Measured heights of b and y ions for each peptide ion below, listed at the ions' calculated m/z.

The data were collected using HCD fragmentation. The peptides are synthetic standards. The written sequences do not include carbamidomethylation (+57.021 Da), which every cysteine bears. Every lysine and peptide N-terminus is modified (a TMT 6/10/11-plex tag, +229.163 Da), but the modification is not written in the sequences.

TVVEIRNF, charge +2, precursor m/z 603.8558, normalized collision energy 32
658.397 = 100 "b4"; 549.314 = 85 "y4"; 464.295 = 46 "b6^2+"
529.355 = 23 "b3"; 521.316 = 22 "b7^2+"; 331.218 = 19 "b1"
430.286 = 17 "b2"; 771.481 = 16 "b5"; 876.494 = 15 "y7"
777.425 = 12 "y6"; 280.129 = 8 "y2"; 678.357 = 7 "y5"
166.086 = 4 "y1"; 436.230 = 4 "y3"

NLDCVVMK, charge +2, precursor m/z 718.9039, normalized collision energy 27
572.324 = 100 "b3"; 865.484 = 64 "y5"; 376.276 = 46 "y1"
507.316 = 41 "y2"; 344.213 = 37 "b1"; 457.297 = 29 "b2"
606.385 = 28 "y3"; 930.492 = 22 "b6"; 980.511 = 20 "y6"
831.423 = 19 "b5"; 732.355 = 18 "b4"; 705.453 = 12 "y4"
1061.532 = 11 "b7"; 1093.595 = 11 "y7"

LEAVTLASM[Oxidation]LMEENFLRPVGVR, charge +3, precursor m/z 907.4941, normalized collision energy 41
175.119 = 100 "y1"; 743.450 = 100 "b5"; 527.330 = 92 "y5"
343.254 = 90 "b1"; 642.402 = 87 "b4"; 472.297 = 86 "b2"
543.334 = 83 "b3"; 927.571 = 50 "b7"; 856.534 = 46 "b6"
1014.603 = 43 "b8"; 529.317 = 38 "y9^2+"; 593.838 = 21 "y10^2+"
331.209 = 16 "y3"; 658.359 = 13 "y11^2+"; 1057.626 = 9 "y9"
274.187 = 7 "y2"

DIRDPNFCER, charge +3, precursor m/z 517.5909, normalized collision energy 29
603.788 = 100 "y9^2+"; 365.208 = 62 "b4^2+"; 345.197 = 46 "b1"
822.356 = 30 "y6"; 688.827 = 18 "b9^2+"; 175.119 = 11 "y1"
544.290 = 6 "b7^2+"; 624.306 = 6 "b8^2+"; 411.682 = 4 "y6^2+"
470.756 = 4 "b6^2+"; 611.261 = 4 "y4"; 307.695 = 3 "b3^2+"
458.281 = 2 "b2"; 464.192 = 2 "y3"; 725.304 = 2 "y5"
937.383 = 2 "y7"